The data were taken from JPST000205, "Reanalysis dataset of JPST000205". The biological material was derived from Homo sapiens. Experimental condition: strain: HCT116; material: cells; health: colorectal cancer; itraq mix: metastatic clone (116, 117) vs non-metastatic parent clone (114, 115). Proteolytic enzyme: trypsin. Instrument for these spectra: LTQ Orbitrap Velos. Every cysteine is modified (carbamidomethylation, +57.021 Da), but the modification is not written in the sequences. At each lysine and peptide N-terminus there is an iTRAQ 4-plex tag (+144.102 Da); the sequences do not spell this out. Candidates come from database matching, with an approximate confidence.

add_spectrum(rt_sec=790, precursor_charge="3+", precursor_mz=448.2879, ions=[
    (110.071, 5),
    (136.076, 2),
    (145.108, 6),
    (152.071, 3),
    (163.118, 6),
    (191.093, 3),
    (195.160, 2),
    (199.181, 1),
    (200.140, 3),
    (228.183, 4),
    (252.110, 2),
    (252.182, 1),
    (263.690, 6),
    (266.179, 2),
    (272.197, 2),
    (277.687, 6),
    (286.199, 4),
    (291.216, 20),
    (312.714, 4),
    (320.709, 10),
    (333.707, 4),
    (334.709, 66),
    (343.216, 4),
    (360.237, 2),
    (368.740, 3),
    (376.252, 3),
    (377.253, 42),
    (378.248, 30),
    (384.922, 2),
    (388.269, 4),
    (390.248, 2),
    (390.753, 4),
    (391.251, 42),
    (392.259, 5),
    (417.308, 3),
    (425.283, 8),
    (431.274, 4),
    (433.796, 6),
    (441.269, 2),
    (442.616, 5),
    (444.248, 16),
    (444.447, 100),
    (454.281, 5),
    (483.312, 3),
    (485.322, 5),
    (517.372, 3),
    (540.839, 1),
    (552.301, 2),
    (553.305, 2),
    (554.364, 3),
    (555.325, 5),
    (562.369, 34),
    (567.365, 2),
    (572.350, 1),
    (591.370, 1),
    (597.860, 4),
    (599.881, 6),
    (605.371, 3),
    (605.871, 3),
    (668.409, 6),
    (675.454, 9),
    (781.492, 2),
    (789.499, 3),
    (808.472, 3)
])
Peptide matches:
1. KHNLLASK (0.99)
Elemental formula: C52[13C]9H107N16[15N]3O14
Theoretical neutral mass: 1341.8458 Da
Precursor error: -2.9 ppm
Bond coverage: 6 of 7
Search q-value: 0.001
Taxon: Homo sapiens
Residues whose order the peaks leave open: L5-A6
Annotated peaks: 110.071 is H immonium | 145.108 is cleaved tag | 252.110 is internal-HN | 277.687 is b2++ | 291.216 is y1+ | 334.709 is b3++ | 360.237 is y2-H2O+ | 378.248 is y2+ | 391.251 is b4++ | 417.308 is b1+ | 431.274 is y3-H2O+ | 442.616 is prec-NH3+++ | 483.312 is b6++ | 554.364 is b2+ | 562.369 is y4+ | 668.409 is b3+ | 675.454 is y5+ | 781.492 is b4+ | 789.499 is y6+